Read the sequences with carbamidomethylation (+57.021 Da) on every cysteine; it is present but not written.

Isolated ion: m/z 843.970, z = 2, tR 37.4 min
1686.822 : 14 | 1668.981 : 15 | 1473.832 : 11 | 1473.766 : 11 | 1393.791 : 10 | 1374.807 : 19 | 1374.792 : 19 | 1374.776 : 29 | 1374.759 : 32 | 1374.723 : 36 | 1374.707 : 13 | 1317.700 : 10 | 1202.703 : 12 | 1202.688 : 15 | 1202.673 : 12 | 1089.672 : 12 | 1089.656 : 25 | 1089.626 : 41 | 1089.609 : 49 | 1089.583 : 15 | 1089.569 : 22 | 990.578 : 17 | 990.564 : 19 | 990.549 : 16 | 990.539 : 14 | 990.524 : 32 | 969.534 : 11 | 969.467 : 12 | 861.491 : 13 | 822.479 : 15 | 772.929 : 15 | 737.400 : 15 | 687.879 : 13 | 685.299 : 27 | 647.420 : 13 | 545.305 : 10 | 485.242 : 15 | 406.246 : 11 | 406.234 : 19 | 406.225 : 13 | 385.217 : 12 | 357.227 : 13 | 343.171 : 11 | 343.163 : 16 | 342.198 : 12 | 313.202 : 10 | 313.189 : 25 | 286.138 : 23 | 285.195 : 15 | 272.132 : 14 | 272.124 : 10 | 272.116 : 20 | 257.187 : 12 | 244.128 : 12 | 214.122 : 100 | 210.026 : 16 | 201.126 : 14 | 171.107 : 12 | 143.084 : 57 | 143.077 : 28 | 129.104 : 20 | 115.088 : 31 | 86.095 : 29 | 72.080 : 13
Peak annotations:
y4 406.234
y6 +KI 647.420
y8 +VD 861.491
y9 +E 990.549
y10 +V 1089.609
y10²⁺ 545.305
y11 +I 1202.703
y12 +D 1317.700
y13 +G 1374.759
y13²⁺ 687.879
y14 +V 1473.832
y14²⁺ 737.400
y15²⁺ +A 772.929
b1 +(carb)-V 143.084
b2 +A 214.122
b3 +V 313.189
b5 +GD 485.242
y1-H2O 129.104
y2-NH3 201.126
a1 115.088
a3 285.195
DK internal 244.128
VGD internal 272.124
GDI internal 286.138
AVGD internal 343.163
immonium V 72.080
immonium L/I 86.095
Proposed peptide: (carb)-VAVGDIVEVDKISTAK (leaning, 80%)
Precursor neutral mass: 1685.925 Da

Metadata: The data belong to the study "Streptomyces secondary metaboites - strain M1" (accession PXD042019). The sample was obtained from Streptomyces globisporus. Enzyme used for proteolysis: trypsin. Spectrometer: TripleTOF 5600.